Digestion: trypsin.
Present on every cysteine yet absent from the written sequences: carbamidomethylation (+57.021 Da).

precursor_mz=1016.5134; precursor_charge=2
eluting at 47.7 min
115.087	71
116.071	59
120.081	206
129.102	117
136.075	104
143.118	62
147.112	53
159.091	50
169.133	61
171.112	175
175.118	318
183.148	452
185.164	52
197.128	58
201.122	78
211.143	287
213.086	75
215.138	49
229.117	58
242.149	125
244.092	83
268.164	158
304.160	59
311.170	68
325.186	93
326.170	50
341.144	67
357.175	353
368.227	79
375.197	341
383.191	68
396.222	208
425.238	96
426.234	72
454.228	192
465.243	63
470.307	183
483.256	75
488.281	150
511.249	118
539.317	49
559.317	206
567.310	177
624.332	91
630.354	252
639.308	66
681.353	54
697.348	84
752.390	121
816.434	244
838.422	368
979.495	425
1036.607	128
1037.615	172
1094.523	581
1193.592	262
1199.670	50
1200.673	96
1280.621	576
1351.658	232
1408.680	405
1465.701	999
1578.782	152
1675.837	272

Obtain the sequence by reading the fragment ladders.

Precursor at m/z 1016.5134 and 2+, hence neutral mass 2031.012 Da.

y series, reading in from the C-terminus, initial value water plus a proton (19.018):
y1 175.118: +156.100 = R
y2 304.160: +129.042 = E
y3 375.197: +71.037 = A
y4 488.281: +113.084 = L/I
y5 559.317: +71.036 = A
y6 630.354: +71.037 = A
y7 816.434: +186.080 = W
y8 979.495: +163.061 = Y
y9 1094.523: +115.028 = D
y10 1193.592: +99.069 = V
y11 1280.621: +87.029 = S
y12 1351.658: +71.037 = A
y13 1408.680: +57.022 = G
y14 1465.701: +57.021 = G
y15 1578.782: +113.081 = L/I
y16 1675.837: +97.055 = P
Step from the last y ion to MH+: 356.18 = an unassigned stretch

Reading the b ions from the N-terminus, with a proton (1.007) as the start:
b2 171.112: +170.105 = maybe A + V, or G + L/I; order not shown
b3 242.149: +71.037 = A
b4 357.175: +115.026 = D
b5 454.228: +97.053 = P
b6 567.310: +113.082 = L/I
b7 624.332: +57.022 = G
b8 681.353: +57.021 = G
b9 752.390: +71.037 = A

The steps fix [170.105 Da]ADPLGGASVDYWAALAER, where a mass stands for residues that they leave open. L = Leu or Ile.

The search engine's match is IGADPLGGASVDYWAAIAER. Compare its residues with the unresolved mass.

170.105 = IG (calculated 170.106)
The peptide's calculated mass is 2031.006 Da.

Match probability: 99%
Annotated peaks: 175.118 -> y1; 304.160 -> y2; 375.197 -> y3; 488.281 -> y4; 559.317 -> y5; 630.354 -> y6; 816.434 -> y7; 979.495 -> y8; 1094.523 -> y9; 1193.592 -> y10; 1280.621 -> y11; 1351.658 -> y12; 1408.680 -> y13; 1465.701 -> y14; 1578.782 -> y15; 1675.837 -> y16; 838.422 -> y16(2+); 171.112 -> b2; 242.149 -> b3; 357.175 -> b4; 454.228 -> b5; 567.310 -> b6; 624.332 -> b7; 681.353 -> b8; 752.390 -> b9; 143.118 -> a2; 426.234 -> a5; 539.317 -> a6; 183.148 -> PL-CO internal; 211.143 -> PL internal; 213.086 -> DP internal; 244.092 -> GAD internal; 268.164 -> PLG internal; 325.186 -> PLGG internal; 326.170 -> DPL internal; 341.144 -> GADP internal; 383.191 -> DPLG internal; 396.222 -> PLGGA internal; 483.256 -> PLGGAS internal; 136.075 -> imm(Y); 159.091 -> imm(W)